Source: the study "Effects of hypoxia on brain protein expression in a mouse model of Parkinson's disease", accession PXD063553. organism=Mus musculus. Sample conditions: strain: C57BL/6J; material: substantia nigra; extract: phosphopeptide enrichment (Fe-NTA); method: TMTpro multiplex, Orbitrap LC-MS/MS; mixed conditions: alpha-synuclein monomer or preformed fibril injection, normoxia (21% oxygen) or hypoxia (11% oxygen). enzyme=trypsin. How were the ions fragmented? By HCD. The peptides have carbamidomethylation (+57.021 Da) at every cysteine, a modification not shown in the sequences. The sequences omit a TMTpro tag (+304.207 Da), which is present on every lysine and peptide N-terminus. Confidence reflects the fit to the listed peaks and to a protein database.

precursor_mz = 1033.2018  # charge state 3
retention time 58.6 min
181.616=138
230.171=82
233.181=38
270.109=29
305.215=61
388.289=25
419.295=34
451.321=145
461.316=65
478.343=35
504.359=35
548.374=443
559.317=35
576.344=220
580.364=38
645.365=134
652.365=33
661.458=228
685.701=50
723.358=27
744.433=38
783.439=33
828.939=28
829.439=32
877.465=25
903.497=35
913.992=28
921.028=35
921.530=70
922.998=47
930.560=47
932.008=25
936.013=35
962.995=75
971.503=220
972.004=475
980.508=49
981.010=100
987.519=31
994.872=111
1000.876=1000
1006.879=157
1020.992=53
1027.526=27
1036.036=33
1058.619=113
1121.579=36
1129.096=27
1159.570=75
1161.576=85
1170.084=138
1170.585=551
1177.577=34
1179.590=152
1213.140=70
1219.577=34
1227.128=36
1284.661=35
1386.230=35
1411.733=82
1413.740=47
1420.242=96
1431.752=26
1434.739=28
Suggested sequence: RDS(+79.97)VGGEGDREVLLGDAGPGDLPK (high, 99%)
Molecular formula: C116[13C]14H216N33[15N]4O47P; Monoisotopic mass: 3096.5738 Da; Error: +3.2 ppm; From protein: Acetyl-coenzyme A transporter 1 (Slc33a1, Q99J27); Protein's organism: Mus musculus
Identified fragments: 270.109 (int. PGD), 305.215 (cleaved tag), 451.321 (y1), 461.316 (b1), 548.374 (y2), 559.317 (b2-NH3), 576.344 (b2), 645.365 (b3-H3PO4), 661.458 (y3), 744.433 (b4-H3PO4), 828.939 (b13-H3PO4++), 829.439 (b13-H3PO4++ isotope), 913.992 (b15-H3PO4++), 921.028 (y15++), 921.530 (y15++ isotope), 930.560 (y6), 971.503 (b16-H3PO4++), 972.004 (b16-H3PO4++ isotope), 987.519 (b7-H3PO4), 1027.526 (precursor-NH3+++), 1058.619 (y8), 1159.570 (b9-H3PO4), 1170.084 (b21-H3PO4++)